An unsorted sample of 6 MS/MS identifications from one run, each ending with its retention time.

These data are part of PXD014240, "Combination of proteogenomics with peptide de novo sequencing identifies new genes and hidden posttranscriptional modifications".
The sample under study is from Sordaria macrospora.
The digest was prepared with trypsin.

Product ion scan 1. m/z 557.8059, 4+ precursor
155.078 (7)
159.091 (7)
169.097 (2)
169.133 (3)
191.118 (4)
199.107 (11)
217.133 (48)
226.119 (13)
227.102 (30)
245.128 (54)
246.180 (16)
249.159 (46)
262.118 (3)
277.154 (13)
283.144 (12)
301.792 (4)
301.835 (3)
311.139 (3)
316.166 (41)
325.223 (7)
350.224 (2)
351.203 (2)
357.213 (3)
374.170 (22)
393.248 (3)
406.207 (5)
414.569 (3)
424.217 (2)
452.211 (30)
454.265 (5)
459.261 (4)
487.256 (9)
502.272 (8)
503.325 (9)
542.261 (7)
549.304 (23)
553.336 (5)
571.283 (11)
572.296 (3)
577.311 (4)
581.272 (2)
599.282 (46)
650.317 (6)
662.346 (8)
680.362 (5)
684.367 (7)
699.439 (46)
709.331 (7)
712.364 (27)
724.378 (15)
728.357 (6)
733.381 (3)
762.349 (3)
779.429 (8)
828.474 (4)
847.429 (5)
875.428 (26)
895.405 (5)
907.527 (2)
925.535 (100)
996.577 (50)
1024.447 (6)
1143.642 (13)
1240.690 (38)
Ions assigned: 169.097 int AP, 199.107 int PE-CO, 217.133 int PF-CO, 226.119 int PGA, 227.102 int PE, 245.128 int PF, 246.180 y2, 249.159 a2, 277.154 b2, 316.166 int PFA, 325.223 int PVK, 350.224 y6^2+, 357.213 y3-H2O, 374.170 int PEF, 452.211 int PGAPE, 454.265 y8-H2O^2+, 487.256 int PEFI, 502.272 b5, 503.325 y4, 542.261 int PFAPE, 553.336 int PVKEV, 599.282 int PGAPEF, 680.362 int PEPVKE, 699.439 y6, 728.357 b7, 828.474 y7, 847.429 a8, 875.428 b8, 907.527 y8-H2O, 925.535 y8, 996.577 y9, 1143.642 y10, 1240.690 y11
Rank 1: YLPGAPEFIPFAPEPVKEVK
Conf.: 0.99
Eluted at 75.9 min

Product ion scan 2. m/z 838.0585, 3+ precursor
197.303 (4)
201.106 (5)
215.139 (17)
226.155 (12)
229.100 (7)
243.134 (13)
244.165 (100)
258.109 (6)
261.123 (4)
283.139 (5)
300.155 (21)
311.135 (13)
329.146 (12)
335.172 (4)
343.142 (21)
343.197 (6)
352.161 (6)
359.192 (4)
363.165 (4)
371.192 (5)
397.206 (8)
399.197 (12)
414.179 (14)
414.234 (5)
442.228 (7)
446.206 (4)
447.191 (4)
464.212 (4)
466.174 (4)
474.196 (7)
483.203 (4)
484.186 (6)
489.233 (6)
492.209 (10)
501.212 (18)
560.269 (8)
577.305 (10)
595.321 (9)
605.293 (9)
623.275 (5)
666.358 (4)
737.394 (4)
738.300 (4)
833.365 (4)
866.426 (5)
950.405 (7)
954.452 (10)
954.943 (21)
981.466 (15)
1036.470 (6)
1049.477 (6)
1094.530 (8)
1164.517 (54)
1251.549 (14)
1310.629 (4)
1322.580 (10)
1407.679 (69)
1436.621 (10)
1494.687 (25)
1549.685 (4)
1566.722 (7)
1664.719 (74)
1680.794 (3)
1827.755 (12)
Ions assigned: 201.106 int PM-CO, 215.139 a2, 226.155 y2-H2O, 229.100 int PM, 243.134 b2, 244.165 y2, 258.109 int EGA, 261.123 int YP, 300.155 b3, 329.146 int EGAA, 343.142 int PMN, 343.197 a4, 352.161 int HVD, 359.192 y3, 363.165 int GAAY, 371.192 b4, 414.179 int PMNA, 414.234 a5, 442.228 b5, 501.212 int PMNAS, 577.305 y5-H2O, 595.321 y5, 605.293 b6, 666.358 y6, 737.394 y7, 866.426 y8, 954.452 y18^2+, 981.466 y9, 1094.530 y10, 1310.629 y12, 1407.679 y13, 1494.687 y14
Rank 1: LEGAAYPMNASPSELDEAAHVDPK
Conf.: 0.99
Eluted at 53.7 min

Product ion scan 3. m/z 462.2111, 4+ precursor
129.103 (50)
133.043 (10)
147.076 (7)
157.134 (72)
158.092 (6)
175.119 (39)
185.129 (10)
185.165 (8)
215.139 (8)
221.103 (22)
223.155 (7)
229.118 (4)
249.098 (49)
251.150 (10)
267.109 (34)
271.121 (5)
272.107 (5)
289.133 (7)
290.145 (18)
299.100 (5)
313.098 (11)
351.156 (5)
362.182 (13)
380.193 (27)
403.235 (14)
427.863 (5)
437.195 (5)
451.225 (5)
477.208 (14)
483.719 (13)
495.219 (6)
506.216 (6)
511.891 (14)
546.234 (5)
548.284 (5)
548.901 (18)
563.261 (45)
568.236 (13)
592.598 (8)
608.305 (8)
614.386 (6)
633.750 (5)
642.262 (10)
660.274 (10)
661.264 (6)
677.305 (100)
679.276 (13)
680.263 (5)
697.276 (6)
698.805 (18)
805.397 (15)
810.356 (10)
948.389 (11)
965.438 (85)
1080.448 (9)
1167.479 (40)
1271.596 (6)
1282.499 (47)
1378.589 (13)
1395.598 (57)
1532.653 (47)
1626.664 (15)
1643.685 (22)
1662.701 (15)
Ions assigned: 133.043 imm C(cam), 157.134 a2, 158.092 y1-NH3, 175.119 y1, 185.129 b2, 223.155 int HL-CO, 229.118 int LD, 249.098 int EH-H2O, 251.150 int HL, 267.109 int EH, 289.133 int C[Carbamidomethyl]K, 290.145 y2, 362.182 int LEH-H2O, 380.193 int LEH, 403.235 y3, 451.225 b4, 495.219 int EHLD, 546.234 y4-NH3, 563.261 y4, 660.274 y5-NH3, 677.305 y5, 805.397 y6, 948.389 y7-NH3, 965.438 y7, 1080.448 y8, 1167.479 y9, 1282.499 y10, 1378.589 y11-NH3, 1395.598 y11, 1532.653 y12, 1643.685 y13-H2O
Rank 1: ALEHLDSDC[Carbamidomethyl]KNC[Carbamidomethyl]LDR
Conf.: 0.99
Eluted at 17.7 min

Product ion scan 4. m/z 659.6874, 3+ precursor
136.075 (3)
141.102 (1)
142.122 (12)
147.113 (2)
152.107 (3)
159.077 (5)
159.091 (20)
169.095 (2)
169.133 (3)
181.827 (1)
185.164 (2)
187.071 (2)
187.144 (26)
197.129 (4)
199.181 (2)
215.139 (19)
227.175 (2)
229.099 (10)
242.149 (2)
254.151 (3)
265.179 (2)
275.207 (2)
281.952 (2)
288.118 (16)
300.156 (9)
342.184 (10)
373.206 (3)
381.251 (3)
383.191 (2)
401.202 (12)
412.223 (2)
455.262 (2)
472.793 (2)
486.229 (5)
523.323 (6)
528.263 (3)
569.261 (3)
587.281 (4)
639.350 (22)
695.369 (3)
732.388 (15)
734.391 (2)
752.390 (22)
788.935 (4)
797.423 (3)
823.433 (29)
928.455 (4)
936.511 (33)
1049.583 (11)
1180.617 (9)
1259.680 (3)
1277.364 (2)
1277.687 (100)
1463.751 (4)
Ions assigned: 147.113 y1, 159.077 int TG, 159.091 imm W, 187.071 int GE, 187.144 a2, 197.129 b2-H2O, 199.181 int IL-CO, 215.139 b2, 227.175 int IL, 229.099 int PM, 242.149 int LAG, 254.151 b3-H2O, 288.118 int TGE, 300.156 int GEI, 342.184 int PMI, 373.206 a4, 383.191 b4-H2O, 401.202 b4, 412.223 y8^2+, 523.323 y4, 528.263 int IWPM, 639.350 y12^2+, 695.369 y6, 732.388 y13^2+, 734.391 y7-H2O, 752.390 y7, 788.935 y14^2+, 797.423 b7, 823.433 y8, 928.455 b8, 936.511 y9, 1049.583 y10, 1180.617 y11, 1259.680 y12-H2O, 1277.687 y12, 1463.751 y13
Rank 1: ITGEIWPMILAGGDKTFK
Conf.: 0.99
Eluted at 78.2 min

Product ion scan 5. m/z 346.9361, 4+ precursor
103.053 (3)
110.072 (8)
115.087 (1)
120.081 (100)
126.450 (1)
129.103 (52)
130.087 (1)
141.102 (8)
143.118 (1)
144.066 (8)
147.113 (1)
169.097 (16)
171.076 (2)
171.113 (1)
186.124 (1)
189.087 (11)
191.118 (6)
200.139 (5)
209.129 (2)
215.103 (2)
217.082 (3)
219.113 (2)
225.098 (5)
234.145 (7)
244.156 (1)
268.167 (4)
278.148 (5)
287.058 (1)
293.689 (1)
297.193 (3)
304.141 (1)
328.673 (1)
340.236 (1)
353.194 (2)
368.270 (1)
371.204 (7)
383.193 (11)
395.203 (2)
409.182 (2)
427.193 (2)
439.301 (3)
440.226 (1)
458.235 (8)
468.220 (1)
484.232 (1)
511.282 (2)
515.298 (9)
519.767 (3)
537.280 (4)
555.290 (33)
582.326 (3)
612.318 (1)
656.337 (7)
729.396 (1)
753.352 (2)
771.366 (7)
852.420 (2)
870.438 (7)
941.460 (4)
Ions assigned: 110.072 imm H, 120.081 imm F, 129.103 y1-H2O, 130.087 y1-NH3, 141.102 int PA-CO, 143.118 int AV-CO, 147.113 y1, 169.097 int PA, 171.113 int AV, 189.087 int DT-CO, 191.118 a2, 200.139 int AK, 215.103 int VD, 217.082 int DT, 219.113 b2, 225.098 int SH, 234.145 y2, 268.167 int PAV, 278.148 y5^2+, 297.193 int AKP, 328.673 y6^2+, 353.194 y3-H2O, 371.204 y3, 383.193 int PAVD, 409.182 int PSHS, 440.226 y4-H2O, 458.235 y4, 515.298 b5, 519.767 y10^2+, 537.280 y5-H2O, 555.290 y5, 656.337 y6, 729.396 b7, 753.352 y7-H2O, 771.366 y7, 852.420 y8-H2O, 870.438 y8, 941.460 y9
Rank 1: FAKPAVDTPSHSK
Conf.: 0.99
Eluted at 8.0 min

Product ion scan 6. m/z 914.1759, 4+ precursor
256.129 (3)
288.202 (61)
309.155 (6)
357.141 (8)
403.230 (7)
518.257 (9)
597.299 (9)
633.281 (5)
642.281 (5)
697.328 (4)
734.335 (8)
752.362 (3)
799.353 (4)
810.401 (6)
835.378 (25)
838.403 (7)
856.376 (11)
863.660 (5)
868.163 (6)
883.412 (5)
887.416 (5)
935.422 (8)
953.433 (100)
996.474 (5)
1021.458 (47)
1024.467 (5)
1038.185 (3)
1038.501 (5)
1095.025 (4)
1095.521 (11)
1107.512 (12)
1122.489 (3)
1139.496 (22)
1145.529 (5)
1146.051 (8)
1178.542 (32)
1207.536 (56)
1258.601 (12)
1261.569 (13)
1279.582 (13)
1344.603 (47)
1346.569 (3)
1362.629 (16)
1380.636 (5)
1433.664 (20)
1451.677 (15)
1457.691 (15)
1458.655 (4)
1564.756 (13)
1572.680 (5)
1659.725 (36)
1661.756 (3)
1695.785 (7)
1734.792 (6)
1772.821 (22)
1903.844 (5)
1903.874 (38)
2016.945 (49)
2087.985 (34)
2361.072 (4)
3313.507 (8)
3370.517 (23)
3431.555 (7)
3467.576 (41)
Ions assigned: 256.129 a3, 288.202 y2, 357.141 int PGSD, 403.230 y3, 518.257 y4, 633.281 y5, 642.281 int PGSDER, 734.335 y6, 835.378 y7, 996.474 a10, 1021.458 y8, 1024.467 b10, 1095.025 y18^2+, 1122.489 b11-NH3, 1139.496 b11, 1145.529 y19^2+, 1207.536 y9, 1344.603 y10, 1451.677 b27-H2O^2+, 1457.691 y11, 1572.680 y12, 1659.725 y13, 1772.821 y14, 1903.874 y15, 2016.945 y16, 2087.985 y17, 2361.072 y20, 3313.507 y29, 3370.517 y30, 3467.576 y31
Rank 1: DAPGSDERPVDPGATTALMISDLHWWTTDDDIR
Conf.: 0.99
Eluted at 94.6 min